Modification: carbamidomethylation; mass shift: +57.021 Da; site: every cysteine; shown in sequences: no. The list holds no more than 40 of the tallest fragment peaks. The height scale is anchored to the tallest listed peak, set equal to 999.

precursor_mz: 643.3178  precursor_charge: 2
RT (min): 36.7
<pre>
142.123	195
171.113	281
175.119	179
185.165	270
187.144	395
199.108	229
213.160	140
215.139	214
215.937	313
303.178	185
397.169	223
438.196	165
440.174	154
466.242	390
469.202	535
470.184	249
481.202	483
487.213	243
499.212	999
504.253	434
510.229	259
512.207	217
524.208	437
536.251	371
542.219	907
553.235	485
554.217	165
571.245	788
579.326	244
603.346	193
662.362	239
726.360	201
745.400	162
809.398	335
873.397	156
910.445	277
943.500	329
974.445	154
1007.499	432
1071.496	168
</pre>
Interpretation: LTPTM[+15.9949]M[+15.9949]LYAGR
Estimated probability: 99%
Molecular formula: C55H92N14O17S2
Mass error: +0.3 ppm
Intensity explained: 34%
Cleavages seen: 8 of 10
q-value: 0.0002
Protein match: Branched-chain alpha-ketoacid dehydrogenase kinase (BCKDK, O14874)
Position in protein: 70-80
Protein's organism: Homo sapiens
Neutral mass: 1284.621 Da
Residues the ladder does not order: L1-T2, A9-G10
Fragment annotation:
504.253	y9-64^2
1007.499	y9-64
187.144	a2
466.242	y4
536.251	y9^2
809.398	y7-64
910.445	y8-64
579.326	y5
662.362	y6-64
215.139	b2
726.360	y6
303.178	y3
175.119	y1
1071.496	y9
873.397	y7
974.445	y8

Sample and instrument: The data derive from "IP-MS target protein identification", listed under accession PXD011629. Sample conditions: material: SDS-PAGE gel band of immunoprecipitate; treatment: immunoprecipitation with monoclonal antibody; extract: antibody pull-down, in-gel digest. Digestion enzyme: trypsin. Fragmentation = HCD.